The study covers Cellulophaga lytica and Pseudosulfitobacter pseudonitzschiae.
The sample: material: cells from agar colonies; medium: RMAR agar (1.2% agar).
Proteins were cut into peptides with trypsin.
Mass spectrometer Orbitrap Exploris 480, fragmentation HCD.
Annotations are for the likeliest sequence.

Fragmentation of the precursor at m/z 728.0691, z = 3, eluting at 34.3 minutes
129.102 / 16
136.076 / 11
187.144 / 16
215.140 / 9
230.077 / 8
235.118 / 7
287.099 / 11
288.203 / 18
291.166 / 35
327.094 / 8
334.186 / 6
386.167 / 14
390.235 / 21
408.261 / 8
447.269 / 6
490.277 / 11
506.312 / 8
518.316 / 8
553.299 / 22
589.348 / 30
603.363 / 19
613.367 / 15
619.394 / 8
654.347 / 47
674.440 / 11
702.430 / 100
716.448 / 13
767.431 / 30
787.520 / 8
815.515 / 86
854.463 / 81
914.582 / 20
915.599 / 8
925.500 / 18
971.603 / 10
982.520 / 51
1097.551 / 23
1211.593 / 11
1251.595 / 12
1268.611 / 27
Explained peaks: 291.17 [y3 +GSK] | 390.24 [y4 +V] | 553.30 [y5 +Y] | 654.35 [y6 +T] | 767.43 [y7 +L] | 854.46 [y8 +S] | 925.50 [y9 +A] | 982.52 [y10 +G] | 1097.55 [y11 +D] | 1211.59 [y12 +N] | 1268.61 [y13 +G] | 334.19 [b3 +VPH] | 447.27 [b4 +L] | 589.35 [b6 +AA] | 702.43 [b7 +I] | 815.52 [b8 +I] | 408.26 [b8 2+] | 914.58 [b9 +V] | 971.60 [b10 +G] | 129.10 [y1-H2O] | 1251.60 [y13-NH3] | 674.44 [a7] | 787.52 [a8] | 187.14 [internal LT-CO] | 215.14 [internal LT] | 230.08 [internal ND] | 235.12 [internal PH] | 287.10 [internal GND] | 386.17 [internal VGND] | 490.28 [internal PHLAA] | 603.36 [internal PHLAAI] | 136.08 [immonium Y]
Candidate: VPHLAAIIVGNDGASLTYVGSK (0.99)
Mods: none
Molecular formula: C98H160N26O30
Mass error: +2.8 ppm
Bonds covered: 16 of 21
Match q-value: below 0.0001
Organism: Cellulophaga lytica
Measured neutral mass: 2181.185 Da